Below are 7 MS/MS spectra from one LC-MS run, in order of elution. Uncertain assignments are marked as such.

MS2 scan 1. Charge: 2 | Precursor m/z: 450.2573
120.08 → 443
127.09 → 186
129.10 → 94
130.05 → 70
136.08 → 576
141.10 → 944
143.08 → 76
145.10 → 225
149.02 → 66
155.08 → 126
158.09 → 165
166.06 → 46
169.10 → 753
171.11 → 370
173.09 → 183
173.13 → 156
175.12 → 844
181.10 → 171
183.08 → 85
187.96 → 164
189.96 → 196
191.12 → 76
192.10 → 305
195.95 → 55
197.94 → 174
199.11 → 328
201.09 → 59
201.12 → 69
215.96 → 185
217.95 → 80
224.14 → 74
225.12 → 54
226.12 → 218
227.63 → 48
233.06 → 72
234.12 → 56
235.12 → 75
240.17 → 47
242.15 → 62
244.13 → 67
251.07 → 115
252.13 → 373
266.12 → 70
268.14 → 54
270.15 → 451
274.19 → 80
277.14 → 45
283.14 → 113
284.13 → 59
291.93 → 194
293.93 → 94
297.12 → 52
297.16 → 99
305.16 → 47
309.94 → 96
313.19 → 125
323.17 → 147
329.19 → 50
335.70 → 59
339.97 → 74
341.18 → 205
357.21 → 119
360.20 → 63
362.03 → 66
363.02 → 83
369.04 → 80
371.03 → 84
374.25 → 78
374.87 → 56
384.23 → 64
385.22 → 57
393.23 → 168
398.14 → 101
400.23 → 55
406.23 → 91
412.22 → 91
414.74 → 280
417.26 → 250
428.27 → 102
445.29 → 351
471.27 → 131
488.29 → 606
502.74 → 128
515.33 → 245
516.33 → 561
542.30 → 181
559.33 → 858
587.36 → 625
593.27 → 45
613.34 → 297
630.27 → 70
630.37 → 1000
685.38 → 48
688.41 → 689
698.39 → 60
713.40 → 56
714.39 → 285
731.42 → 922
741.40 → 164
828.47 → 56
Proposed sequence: APTAAAAK(carb)R (85%)
Modifications: carbamylation on K8
Monoisotopic mass: 898.4985 Da
Taxon: Salpingoeca rosetta
Order not fixed by the main ion series: A7-K8
Interpreted peaks: y6 at 630.37, a2 at 141.10, y7 at 731.42, y5 at 559.33, y1 at 175.12, b2 at 169.10, y4 at 488.29, b3 at 270.15, b3-H2O at 252.13, internal-PT-CO at 171.11, internal-PT at 199.11, y6-NH3 at 613.34, y7-NH3 at 714.39, y8++ at 414.74, y3 at 417.26, internal-TA-CO at 145.10, internal-TAA-H2O at 226.12, b4 at 341.18, internal-TA at 173.09, y5-NH3 at 542.30, internal-PT-H2O at 181.10, y1-NH3 at 158.09, b4-H2O at 323.17, y4-NH3 at 471.27, internal-TA-H2O at 155.08, a4 at 313.19, y7-H2O++ at 357.21, y8-NH3++ at 406.23, b5 at 412.22, internal-AA at 143.08, internal-TAA at 244.13, a3 at 242.15, internal-AAAK(carb) at 385.22, y7-H2O at 713.40, y8 at 828.47, y3-NH3 at 400.23, y2-NH3 at 329.19

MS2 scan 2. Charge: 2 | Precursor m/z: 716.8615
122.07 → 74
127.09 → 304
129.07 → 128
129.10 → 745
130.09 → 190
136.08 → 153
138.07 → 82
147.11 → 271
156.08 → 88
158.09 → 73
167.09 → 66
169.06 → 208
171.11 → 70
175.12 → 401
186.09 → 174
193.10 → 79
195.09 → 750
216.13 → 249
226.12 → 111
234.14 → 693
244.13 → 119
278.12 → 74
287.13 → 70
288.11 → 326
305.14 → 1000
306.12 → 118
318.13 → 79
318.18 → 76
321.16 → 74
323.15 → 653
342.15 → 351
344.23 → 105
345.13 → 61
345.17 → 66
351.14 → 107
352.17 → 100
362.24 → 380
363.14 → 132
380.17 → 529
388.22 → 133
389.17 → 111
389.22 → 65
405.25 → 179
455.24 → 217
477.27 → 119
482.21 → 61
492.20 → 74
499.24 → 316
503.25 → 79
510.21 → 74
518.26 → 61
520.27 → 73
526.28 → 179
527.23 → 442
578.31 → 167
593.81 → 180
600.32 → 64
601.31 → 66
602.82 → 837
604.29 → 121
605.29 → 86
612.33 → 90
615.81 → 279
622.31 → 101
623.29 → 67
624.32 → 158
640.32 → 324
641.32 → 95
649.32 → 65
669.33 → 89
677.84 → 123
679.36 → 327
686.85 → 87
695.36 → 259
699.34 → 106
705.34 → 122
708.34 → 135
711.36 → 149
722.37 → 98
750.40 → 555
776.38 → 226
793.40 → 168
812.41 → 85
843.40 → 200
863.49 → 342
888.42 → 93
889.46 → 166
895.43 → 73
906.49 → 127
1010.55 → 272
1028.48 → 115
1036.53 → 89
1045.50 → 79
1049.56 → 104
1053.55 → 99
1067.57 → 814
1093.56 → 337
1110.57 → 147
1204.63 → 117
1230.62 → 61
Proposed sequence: GQHGFIATTDK(carb)SK (85%)
Modifications: carbamylation on K11
Monoisotopic mass: 1431.7106 Da
Taxon: Salpingoeca rosetta
Order not fixed by the main ion series: G1-Q2
Interpreted peaks: b3-H2O at 305.14, internal-HG at 195.09, y1-H2O at 129.10, y2 at 234.14, b3 at 323.15, b4 at 380.17, b5 at 527.23, internal-HGF at 342.15, y10-NH3 at 1093.56, b6 at 640.32, a5 at 499.24, y11-NH3++ at 615.81, y1 at 147.11, y2-H2O at 216.13, y7-NH3 at 776.38, internal-HGFI at 455.24, b2-NH3 at 169.06, y1-NH3 at 130.09, y3 at 405.25, b2 at 186.09, y7 at 793.40, y8-NH3 at 889.46, y11++ at 624.32, b7 at 711.36, p-NH3++ at 708.34, y3-NH3 at 388.22, b4-NH3 at 363.14, y8 at 906.49, y6-NH3 at 705.34, y5-NH3 at 604.29, b3-NH3 at 306.12, b10 at 1028.48, internal-ATTD at 389.17, b6-H2O at 622.31, a4 at 352.17, y9 at 1053.55, y6 at 722.37, a6 at 612.33, y9-NH3 at 1036.53, b8 at 812.41, internal-TTD at 318.13, y4-NH3 at 503.25, internal-GFI at 318.18, b5-NH3 at 510.21, a2 at 158.09, y4 at 520.27, b6-NH3 at 623.29, internal-HG-CO at 167.09, internal-GFIA at 389.22, y11-NH3 at 1230.62

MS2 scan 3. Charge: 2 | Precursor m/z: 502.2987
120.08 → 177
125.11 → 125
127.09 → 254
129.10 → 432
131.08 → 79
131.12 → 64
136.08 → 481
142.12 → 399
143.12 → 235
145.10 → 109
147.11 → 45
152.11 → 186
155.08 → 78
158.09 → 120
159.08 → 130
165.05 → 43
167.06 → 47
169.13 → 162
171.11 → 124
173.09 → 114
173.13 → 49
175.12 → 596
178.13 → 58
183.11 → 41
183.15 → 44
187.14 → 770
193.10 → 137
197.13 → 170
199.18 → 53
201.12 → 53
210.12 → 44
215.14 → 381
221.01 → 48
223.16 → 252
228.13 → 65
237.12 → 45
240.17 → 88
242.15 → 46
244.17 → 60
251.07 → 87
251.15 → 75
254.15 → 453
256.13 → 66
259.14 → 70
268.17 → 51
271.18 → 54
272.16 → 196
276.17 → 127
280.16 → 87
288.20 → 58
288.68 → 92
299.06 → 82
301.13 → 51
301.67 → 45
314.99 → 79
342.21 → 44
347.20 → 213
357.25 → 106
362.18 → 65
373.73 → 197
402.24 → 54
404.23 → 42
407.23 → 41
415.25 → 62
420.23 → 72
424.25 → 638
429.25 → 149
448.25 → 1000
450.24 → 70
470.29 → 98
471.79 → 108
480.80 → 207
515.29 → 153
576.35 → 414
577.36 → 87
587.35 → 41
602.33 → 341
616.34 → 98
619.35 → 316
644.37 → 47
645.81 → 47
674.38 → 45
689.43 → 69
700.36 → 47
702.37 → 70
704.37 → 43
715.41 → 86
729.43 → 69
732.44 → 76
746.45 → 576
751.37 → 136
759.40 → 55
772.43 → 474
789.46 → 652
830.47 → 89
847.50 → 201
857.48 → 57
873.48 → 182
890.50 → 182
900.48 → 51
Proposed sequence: LTGLK(carb)TATR (90%)
Modifications: carbamylation on K5
Monoisotopic mass: 1002.5822 Da
Taxon: Salpingoeca rosetta
Order not fixed by the main ion series: none
Interpreted peaks: y4 at 448.25, a2 at 187.14, y7 at 789.46, y1 at 175.12, y7-NH3 at 772.43, b3-H2O at 254.15, b2 at 215.14, y5-NH3 at 602.33, y5 at 619.35, internal-GL-CO at 143.12, y3 at 347.20, b3 at 272.16, y8 at 890.50, y8-NH3 at 873.48, b2-H2O at 197.13, internal-TG at 159.08, y2 at 276.17, internal-GL at 171.11, y1-NH3 at 158.09, internal-TA at 173.09, internal-TA-CO at 145.10, y6-NH3 at 715.41, internal-TG-CO at 131.08, internal-TA-H2O at 155.08, y6 at 732.44, y2-NH3 at 259.14, a3 at 244.17, y5-NH3++ at 301.67, internal-GLK(carb) at 342.21

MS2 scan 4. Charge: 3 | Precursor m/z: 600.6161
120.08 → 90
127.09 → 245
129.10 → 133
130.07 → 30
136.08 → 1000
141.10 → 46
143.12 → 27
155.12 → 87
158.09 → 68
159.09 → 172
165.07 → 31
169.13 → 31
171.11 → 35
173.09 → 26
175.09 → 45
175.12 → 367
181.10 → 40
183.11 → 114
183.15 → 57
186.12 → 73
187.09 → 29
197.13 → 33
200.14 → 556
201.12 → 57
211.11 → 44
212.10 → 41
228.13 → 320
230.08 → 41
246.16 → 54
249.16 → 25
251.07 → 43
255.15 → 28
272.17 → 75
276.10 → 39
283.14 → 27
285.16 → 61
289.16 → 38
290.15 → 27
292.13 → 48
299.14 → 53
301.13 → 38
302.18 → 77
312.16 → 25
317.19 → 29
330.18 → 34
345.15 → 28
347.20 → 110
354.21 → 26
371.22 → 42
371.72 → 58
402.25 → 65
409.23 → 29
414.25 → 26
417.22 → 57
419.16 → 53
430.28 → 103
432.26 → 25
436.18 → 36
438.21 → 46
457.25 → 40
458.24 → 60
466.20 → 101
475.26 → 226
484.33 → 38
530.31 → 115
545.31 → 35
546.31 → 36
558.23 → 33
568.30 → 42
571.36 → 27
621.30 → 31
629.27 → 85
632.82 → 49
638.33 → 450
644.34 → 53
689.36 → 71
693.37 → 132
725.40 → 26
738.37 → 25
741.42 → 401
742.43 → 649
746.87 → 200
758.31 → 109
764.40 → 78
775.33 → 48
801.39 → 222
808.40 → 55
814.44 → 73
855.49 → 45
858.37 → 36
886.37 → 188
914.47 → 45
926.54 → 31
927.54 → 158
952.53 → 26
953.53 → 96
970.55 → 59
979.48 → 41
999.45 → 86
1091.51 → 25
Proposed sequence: N(deam)NVHYEQLYYQTAR (65%); else NN(deam)VHYEQLYYQTAR (30%)
Taxon: Salpingoeca rosetta
Interpreted peaks under the best match: imm Y at 136.08, y5 at 638.33, y1 at 175.12, y4 at 475.26, y6 at 801.39, b7 at 886.37, y3 at 347.20, b6 at 758.31, b4 at 466.20, b8 at 999.45, b5 at 629.27, y1-NH3 at 158.09, y4-NH3 at 458.24, y2 at 246.16, a4 at 438.21, y7 at 914.47, b2 at 230.08, y4-H2O at 457.25, a7 at 858.37, y3-NH3 at 330.18, internal-HYEQ at 558.23, y5-NH3 at 621.30

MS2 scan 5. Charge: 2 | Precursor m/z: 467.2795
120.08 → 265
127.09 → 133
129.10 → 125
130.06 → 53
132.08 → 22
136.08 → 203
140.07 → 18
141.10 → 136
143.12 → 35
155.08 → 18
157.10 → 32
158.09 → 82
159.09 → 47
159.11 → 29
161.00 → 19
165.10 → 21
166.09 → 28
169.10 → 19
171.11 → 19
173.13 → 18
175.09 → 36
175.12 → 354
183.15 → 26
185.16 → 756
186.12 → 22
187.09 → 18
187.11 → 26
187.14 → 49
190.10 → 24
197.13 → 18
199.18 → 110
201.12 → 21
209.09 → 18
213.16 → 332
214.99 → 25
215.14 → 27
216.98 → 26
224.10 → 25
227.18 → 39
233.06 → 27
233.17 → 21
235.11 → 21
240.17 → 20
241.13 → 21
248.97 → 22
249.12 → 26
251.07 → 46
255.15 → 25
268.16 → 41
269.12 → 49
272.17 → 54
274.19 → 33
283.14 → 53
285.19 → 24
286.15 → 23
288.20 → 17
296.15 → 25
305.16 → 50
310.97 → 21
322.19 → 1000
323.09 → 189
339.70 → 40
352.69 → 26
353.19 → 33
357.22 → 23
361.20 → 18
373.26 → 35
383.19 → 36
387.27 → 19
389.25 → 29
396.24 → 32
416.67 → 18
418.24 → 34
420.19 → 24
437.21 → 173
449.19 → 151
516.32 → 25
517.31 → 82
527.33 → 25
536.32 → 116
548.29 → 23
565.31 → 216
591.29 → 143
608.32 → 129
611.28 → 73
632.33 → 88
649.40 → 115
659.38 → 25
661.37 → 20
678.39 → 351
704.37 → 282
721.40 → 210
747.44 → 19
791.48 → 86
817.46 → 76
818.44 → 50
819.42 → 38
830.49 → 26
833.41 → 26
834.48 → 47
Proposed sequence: VLIK(carb)DFR (85%)
Modifications: carbamylation on K4
Monoisotopic mass: 932.5444 Da
Taxon: Salpingoeca rosetta
Order not fixed by the main ion series: none
Interpreted peaks: y2 at 322.19, a2 at 185.16, y1 at 175.12, b2 at 213.16, y5-NH3 at 704.37, imm F at 120.08, y5 at 721.40, y3 at 437.21, y4-NH3 at 591.29, y4 at 608.32, internal-LI-CO at 199.18, y1-NH3 at 158.09, y6-NH3 at 817.46, y2-NH3 at 305.16, y6 at 834.48, internal-LI at 227.18, y5-NH3++ at 352.69, y4-NH3++ at 296.15, y3-NH3 at 420.19, internal-IK(carb) at 285.19, b4-H2O++ at 240.17, y5++ at 361.20

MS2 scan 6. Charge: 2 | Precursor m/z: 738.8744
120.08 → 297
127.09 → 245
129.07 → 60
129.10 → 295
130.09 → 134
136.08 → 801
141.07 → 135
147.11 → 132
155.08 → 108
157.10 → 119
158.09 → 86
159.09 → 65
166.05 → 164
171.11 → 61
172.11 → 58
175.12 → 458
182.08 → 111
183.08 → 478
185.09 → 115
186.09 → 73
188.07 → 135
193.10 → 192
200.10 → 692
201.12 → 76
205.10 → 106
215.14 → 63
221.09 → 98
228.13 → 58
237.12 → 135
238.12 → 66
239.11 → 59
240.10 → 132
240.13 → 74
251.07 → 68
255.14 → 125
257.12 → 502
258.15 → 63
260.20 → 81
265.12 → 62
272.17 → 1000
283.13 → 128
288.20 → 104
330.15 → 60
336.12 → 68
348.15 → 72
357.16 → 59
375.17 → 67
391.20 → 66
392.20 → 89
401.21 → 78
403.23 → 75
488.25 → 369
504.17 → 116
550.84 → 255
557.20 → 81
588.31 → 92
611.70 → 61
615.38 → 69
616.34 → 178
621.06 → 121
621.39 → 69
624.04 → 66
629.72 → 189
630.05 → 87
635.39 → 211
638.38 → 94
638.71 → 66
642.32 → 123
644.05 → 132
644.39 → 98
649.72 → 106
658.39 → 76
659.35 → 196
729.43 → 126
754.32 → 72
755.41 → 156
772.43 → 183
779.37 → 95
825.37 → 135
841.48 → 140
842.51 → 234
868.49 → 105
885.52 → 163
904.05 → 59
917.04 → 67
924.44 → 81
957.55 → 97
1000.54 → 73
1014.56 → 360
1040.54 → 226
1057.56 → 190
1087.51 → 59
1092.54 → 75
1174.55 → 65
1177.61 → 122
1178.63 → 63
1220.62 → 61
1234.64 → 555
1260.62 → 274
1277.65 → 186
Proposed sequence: AQGYGDLLK(carb)SEPR (90%)
Modifications: carbamylation on K9
Monoisotopic mass: 1475.7369 Da
Taxon: Salpingoeca rosetta
Order not fixed by the main ion series: A1-Q2
Interpreted peaks: y2 at 272.17, imm Y at 136.08, b2 at 200.10, b3 at 257.12, b2-NH3 at 183.08, y1 at 175.12, y4 at 488.25, y11-NH3 at 1260.62, y9-NH3 at 1040.54, y5 at 659.35, internal-GY-CO at 193.10, y9 at 1057.56, y11 at 1277.65, y6 at 772.43, y7 at 885.52, b3-NH3 at 240.10, y2-NH3 at 255.14, y5-NH3 at 642.32, y7-NH3 at 868.49, internal-GY at 221.09, y1-NH3 at 158.09, y3 at 401.21, y8 at 1000.54, internal-QG at 186.09, internal-YGD at 336.12, y10 at 1220.62, b3-H2O at 239.11, a2 at 172.11

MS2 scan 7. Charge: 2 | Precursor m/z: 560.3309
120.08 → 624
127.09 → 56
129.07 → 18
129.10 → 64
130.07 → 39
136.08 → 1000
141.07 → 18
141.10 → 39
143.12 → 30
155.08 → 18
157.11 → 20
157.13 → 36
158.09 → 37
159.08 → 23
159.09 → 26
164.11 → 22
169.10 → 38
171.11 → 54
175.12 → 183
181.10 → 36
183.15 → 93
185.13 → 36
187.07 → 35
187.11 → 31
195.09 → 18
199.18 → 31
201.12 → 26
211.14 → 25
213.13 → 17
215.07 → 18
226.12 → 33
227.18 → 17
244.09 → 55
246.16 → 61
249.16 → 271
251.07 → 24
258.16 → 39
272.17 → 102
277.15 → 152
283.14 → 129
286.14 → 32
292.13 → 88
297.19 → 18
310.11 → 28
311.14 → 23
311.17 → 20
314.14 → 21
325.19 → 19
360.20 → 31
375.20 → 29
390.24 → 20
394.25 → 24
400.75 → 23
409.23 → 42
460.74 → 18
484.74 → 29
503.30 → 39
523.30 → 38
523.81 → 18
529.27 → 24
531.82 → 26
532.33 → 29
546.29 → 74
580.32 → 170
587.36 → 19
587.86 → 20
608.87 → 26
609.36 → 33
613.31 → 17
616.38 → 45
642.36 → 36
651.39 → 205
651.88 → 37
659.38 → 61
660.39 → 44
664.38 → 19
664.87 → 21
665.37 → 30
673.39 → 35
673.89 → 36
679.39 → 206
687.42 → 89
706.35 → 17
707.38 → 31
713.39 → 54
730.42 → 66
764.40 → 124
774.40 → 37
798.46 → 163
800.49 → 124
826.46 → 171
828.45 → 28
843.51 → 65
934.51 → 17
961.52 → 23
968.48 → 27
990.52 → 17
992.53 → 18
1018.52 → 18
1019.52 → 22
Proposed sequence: YLLAIK(carb)EAR (90%)
Modifications: carbamylation on K6
Monoisotopic mass: 1118.6448 Da
Taxon: Salpingoeca rosetta
Order not fixed by the main ion series: Y1-L2
Interpreted peaks: imm Y at 136.08, a2 at 249.16, y1 at 175.12, b2 at 277.15, y4 at 546.29, y6 at 730.42, y7 at 843.51, y2 at 246.16, y5 at 659.38, y6-NH3 at 713.39, y1-NH3 at 158.09, y5-NH3 at 642.36, y3 at 375.20, y4-NH3 at 529.27, y1-H2O at 157.11, b3 at 390.24

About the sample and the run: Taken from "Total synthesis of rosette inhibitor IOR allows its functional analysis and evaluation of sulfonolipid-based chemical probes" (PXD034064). The study examines the function and protein binding partners of the bacterial sulfonolipid IOR-1A, an inhibitor of rosette formation in the choanoflagellate Salpingoeca rosetta. Synthetic photoaffinity IOR probes were applied to live cells or lysates of S. rosetta and of the bacteria Algoriphagus machipongonensis and Echinicola pacifica. After UV crosslinking, probe-bound proteins were enriched and identified by chemical proteomics. The peptides result from digestion with trypsin.